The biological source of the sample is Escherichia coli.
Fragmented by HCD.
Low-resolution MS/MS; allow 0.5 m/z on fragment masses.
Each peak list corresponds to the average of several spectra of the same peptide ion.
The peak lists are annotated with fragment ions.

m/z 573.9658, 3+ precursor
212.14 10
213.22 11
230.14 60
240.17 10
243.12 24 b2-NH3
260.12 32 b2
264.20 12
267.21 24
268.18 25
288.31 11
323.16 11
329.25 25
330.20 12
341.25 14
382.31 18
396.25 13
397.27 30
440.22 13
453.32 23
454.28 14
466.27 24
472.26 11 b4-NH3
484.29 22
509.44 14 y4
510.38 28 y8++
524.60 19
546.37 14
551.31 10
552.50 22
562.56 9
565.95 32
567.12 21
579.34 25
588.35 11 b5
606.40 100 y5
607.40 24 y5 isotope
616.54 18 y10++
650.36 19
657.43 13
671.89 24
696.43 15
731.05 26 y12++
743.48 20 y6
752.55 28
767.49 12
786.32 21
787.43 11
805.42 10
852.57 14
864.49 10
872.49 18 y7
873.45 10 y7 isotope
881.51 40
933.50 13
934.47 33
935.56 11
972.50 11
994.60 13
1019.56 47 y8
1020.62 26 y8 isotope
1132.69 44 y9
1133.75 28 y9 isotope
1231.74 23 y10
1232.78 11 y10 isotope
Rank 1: MQTQVLFEHPL(+6.02)NEK (confidence 0.99)
Mods: a heavy SILAC label on L11; Calculated mass: 1718.8757 Da; Residues whose order the peaks leave open: M1-Q2, T3-Q4, L11-K14